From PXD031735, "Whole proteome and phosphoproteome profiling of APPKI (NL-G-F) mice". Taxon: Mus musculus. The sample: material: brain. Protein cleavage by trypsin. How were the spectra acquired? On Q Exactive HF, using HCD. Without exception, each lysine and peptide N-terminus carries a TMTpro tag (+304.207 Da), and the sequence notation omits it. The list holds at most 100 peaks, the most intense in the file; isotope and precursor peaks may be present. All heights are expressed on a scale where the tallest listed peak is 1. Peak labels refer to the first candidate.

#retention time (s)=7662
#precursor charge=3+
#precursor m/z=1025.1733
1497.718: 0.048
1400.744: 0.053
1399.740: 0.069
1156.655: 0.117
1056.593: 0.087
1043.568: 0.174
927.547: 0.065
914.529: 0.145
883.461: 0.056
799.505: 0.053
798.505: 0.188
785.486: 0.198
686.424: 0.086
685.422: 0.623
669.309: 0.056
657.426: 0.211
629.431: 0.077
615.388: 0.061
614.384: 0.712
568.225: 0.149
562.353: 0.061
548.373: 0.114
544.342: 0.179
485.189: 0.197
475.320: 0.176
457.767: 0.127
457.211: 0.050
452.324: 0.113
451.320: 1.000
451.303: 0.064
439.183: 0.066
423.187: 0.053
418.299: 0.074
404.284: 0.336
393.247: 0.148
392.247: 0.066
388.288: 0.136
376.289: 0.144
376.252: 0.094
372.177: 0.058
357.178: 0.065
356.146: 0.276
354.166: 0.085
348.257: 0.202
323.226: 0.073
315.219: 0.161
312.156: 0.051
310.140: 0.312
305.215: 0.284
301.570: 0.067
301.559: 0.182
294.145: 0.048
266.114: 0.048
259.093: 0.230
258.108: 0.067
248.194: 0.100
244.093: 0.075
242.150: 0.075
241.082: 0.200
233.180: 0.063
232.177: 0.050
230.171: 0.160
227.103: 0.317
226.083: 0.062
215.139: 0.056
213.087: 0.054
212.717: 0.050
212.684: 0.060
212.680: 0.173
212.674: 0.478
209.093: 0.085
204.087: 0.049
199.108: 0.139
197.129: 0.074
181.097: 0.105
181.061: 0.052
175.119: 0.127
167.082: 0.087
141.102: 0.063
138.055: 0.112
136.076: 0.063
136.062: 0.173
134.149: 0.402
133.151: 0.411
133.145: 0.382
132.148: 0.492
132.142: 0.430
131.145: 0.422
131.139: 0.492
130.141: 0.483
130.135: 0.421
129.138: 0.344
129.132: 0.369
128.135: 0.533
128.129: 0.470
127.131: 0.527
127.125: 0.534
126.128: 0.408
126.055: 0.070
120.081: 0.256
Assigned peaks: 126.128 reporter ion, 127.125 reporter ion, 127.131 reporter ion, 128.129 reporter ion, 128.135 reporter ion, 129.132 reporter ion, 129.138 reporter ion, 130.135 reporter ion, 130.141 reporter ion, 131.139 reporter ion, 131.145 reporter ion, 132.142 reporter ion, 132.148 reporter ion, 133.145 reporter ion, 133.151 reporter ion, 134.149 reporter ion, 136.076 Y immonium, 305.215 tag ion, 354.166 int EEL-H2O, 356.146 int PEE, 357.178 int LQD, 372.177 int EEL, 376.289 a1+, 404.284 b1+, 451.320 y1+, 452.324 y1+ iso1, 475.320 b2+, 485.189 int PEEE, 544.342 b3-H3PO4+, 614.384 y2+, 615.388 y2+ iso1, 657.426 b4-H3PO4+, 669.309 int PEEEIA, 685.422 y3+, 686.424 y3+ iso1, 785.486 b5-H3PO4+, 798.505 y4+, 799.505 y4+ iso1, 883.461 b5+, 914.529 b6-H3PO4+, 927.547 y5+, 1043.568 b7-H3PO4+, 1056.593 y6+, 1156.655 b8-H3PO4+, 1399.740 b10-H3PO4+, 1400.744 b10-H3PO4+ iso1, 1497.718 b10+
Ranking:
- VAS[Phospho]LQEELQDIT[Phospho]PEEEIAYK (confidence 0.99)
Mods: phosphorylation on S3 and phosphorylation on T12; Formula: C117[13C]14H213N25[15N]4O50P2; Calculated mass: 3072.4842 Da; Precursor mass error: +4.5 ppm; Matched intensity: 68%; Backbone bonds with an ion: 10 of 19; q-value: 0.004; Source protein: Ankyrin repeat domain-containing protein 34B (Ankrd34b, Q3UUF8); Residues: 258-277; Taxon: Mus musculus; Observed mass: 3072.498 Da; Residues the ladder does not order: S3-Q5, E6-D10, I11-E14